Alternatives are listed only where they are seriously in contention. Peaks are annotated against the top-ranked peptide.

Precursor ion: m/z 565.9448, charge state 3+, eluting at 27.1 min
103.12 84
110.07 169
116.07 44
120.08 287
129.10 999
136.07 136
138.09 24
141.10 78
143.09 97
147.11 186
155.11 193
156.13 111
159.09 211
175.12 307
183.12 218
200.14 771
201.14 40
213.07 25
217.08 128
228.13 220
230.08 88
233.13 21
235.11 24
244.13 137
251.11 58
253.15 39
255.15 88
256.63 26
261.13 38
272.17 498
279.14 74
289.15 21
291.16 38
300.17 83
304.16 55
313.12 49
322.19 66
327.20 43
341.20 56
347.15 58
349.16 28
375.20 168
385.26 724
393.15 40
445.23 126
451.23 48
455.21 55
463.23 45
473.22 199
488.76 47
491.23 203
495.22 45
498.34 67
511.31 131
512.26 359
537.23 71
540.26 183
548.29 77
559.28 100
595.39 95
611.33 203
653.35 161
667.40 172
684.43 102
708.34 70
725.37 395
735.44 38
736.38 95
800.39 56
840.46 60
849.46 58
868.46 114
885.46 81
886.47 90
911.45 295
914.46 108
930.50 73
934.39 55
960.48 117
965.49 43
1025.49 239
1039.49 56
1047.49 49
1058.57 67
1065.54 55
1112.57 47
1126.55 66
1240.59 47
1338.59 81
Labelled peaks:
- 175.12: y1+ +R
- 304.16: y2+ +E
- 375.20: y3+ +A
- 512.26: y4+ +H
- 256.63: y4++
- 611.33: y5+ +V
- 725.37: y6+ +N
- 911.45: y7+ +W
- 1025.49: y8+ +N
- 1126.55: y9+ +T
- 1240.59: y10+ +N
- 228.13: b2+ +NL
- 708.34: y6-NH3+
- 1338.59: y11-NH3+
- 200.14: a2+
- 110.07: imm(H)
- 159.09: imm(W)
Likeliest peptide: NLIDNTNWNVHAER, 0.99
Mods: none; Molecular formula: C72H110N24O24; Theoretical neutral mass: 1694.8125 Da; Share of listed intensity explained: 31%; Bond coverage: 11 of 13; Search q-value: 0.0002

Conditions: Proteolysis was carried out with trypsin.